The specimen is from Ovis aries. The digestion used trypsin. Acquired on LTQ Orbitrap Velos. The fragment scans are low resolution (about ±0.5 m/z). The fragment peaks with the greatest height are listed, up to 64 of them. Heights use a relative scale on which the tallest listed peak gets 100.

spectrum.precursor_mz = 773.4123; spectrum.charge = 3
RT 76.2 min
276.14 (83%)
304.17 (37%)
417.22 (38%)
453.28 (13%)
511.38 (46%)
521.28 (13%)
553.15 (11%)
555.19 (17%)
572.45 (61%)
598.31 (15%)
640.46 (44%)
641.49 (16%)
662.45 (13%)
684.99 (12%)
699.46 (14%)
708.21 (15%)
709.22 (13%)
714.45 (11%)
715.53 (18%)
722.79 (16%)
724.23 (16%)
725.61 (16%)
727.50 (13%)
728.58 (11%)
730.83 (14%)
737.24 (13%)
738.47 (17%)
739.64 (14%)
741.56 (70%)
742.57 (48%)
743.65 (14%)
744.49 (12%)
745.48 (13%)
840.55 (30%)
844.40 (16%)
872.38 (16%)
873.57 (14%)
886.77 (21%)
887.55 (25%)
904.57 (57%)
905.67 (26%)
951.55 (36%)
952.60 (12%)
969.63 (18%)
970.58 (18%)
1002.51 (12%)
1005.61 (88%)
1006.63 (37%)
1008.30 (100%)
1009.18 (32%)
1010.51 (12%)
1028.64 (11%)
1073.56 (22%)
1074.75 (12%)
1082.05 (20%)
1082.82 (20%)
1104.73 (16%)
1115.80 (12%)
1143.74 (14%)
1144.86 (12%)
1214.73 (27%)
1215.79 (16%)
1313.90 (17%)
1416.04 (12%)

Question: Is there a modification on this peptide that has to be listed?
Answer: Yes (carbamidomethylation on the N-terminus).

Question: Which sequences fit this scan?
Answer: [Carbamidomethyl]-VFLENVIRDAVTYTEHAKR [good, 85%]

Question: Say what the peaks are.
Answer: 511.38 y4; 640.46 y5; 741.56 y6; 904.57 y7; 1005.61 y8; 1104.73 y9; 553.15 y9²⁺; 724.23 y12²⁺; 951.55 y16²⁺; 1008.30 y17²⁺; 1082.05 y18²⁺; 304.17 b2; 417.22 b3; 1028.64 b8; 1143.74 b9; 572.45 b9²⁺; 1214.73 b10; 1313.90 b11; 708.21 b12²⁺; 276.14 a2; 641.49 y5 iso1; 905.67 y7 iso1; 1006.63 y8 iso1; 1144.86 b9 iso1; 1215.79 b10 iso1

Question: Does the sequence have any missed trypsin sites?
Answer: 2, on the C-terminal side of R8 and K18.